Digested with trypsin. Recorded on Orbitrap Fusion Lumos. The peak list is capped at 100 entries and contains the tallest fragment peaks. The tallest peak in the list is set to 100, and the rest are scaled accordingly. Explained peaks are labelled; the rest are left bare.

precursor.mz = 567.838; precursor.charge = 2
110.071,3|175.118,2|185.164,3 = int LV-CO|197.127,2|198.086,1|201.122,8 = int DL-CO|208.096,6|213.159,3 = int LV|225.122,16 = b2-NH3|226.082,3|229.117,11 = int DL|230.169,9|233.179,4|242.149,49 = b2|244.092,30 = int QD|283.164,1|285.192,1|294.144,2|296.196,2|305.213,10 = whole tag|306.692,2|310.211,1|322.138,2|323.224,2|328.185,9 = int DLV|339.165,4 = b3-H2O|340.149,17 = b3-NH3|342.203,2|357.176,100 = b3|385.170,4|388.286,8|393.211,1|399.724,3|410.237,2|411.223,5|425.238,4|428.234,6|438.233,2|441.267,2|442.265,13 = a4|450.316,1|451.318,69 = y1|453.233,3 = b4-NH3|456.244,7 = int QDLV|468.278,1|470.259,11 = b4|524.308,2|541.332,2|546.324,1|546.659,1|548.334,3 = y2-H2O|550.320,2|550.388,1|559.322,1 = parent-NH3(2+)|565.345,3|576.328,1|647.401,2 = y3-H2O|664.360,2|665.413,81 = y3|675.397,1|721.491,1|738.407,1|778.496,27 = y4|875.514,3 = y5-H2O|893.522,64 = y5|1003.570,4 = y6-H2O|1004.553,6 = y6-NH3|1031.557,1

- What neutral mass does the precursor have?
  By the relation M = (m/z − 1.00728) × 2, M is 1133.661 Da.

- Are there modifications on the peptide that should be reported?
  Yes, record a TMTpro tag on K7.

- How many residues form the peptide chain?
  The peptide is 7 residues long.

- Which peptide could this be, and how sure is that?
  LQDLVDK(+304.21) (probable, 95%)

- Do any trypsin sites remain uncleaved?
  No missed sites.